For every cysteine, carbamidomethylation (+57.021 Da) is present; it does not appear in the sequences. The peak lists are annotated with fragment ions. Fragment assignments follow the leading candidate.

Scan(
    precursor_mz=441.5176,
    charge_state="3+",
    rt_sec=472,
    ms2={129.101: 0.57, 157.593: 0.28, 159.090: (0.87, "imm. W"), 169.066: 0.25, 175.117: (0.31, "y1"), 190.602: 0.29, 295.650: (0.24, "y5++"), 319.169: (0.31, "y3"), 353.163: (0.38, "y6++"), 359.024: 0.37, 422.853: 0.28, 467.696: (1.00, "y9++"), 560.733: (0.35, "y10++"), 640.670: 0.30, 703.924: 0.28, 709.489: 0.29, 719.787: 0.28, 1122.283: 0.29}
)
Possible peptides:
1) DSWGGDDDRGSR | 99%
Mods: none
Molecular formula: C51H75N19O23
Precursor error: +2.0 ppm
Backbone bonds with an ion: 6 of 11

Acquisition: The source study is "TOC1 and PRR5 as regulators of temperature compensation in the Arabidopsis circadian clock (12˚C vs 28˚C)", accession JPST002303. Organism: Arabidopsis thaliana. Protease: trypsin. MS instrument: Orbitrap Exploris 480 | fragmentation: HCD.